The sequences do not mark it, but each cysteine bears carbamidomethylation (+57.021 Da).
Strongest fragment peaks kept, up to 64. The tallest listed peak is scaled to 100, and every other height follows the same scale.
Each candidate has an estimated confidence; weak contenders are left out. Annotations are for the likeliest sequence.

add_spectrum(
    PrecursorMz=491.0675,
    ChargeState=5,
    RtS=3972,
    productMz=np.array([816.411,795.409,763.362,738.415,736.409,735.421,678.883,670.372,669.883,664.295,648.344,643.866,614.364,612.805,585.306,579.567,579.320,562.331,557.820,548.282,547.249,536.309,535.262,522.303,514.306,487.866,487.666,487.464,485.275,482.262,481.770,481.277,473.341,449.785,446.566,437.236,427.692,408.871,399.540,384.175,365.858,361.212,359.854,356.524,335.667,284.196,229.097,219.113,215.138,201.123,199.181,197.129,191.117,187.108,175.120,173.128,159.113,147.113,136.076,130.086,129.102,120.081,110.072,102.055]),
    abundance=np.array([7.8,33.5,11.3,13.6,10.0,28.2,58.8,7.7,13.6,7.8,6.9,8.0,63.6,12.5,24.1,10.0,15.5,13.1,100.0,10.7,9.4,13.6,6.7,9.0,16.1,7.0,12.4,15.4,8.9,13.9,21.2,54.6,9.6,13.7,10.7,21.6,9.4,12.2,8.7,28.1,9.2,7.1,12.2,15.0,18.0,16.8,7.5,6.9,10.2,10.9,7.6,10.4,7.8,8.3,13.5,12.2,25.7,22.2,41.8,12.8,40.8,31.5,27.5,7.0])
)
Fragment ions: 102.06 is E immonium; 110.07 is H immonium; 159.11 is int(SV-CO); 173.13 is int(IS-CO); 175.12 is y1; 187.11 is int(SV); 201.12 is int(IS); 365.86 is b10³⁺; 384.18 is b7²⁺; 408.87 is b11³⁺; 427.69 is b8²⁺; 446.57 is b12³⁺; 449.79 is y7²⁺; 487.46 is precursor-H2O⁵⁺; 487.67 is precursor-NH3⁵⁺; 487.87 is precursor-NH3⁵⁺ 13C; 514.31 is y8²⁺; 548.28 is b10²⁺; 557.82 is y9²⁺; 562.33 is y14³⁺; 612.81 is b11²⁺; 614.36 is y10²⁺; 669.88 is y11-H2O²⁺; 670.37 is y11-NH3²⁺; 678.88 is y11²⁺; 735.42 is y12²⁺
Call: HGDSVRN[+0.9840]SKIEISELNRVIQR
Assignment confidence: strong, 90%
PTMs: deamidation on N7
Elemental formula: C102H175N35O35
Calculated monoisotopic mass: 2450.2990 Da
Share of listed intensity explained: 48%
Cleavages seen: 9 of 20

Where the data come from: Origin (species): Homo sapiens. Experimental condition: material: cultured breast cancer cells. The sample was digested using trypsin. Fragment ions were generated by HCD.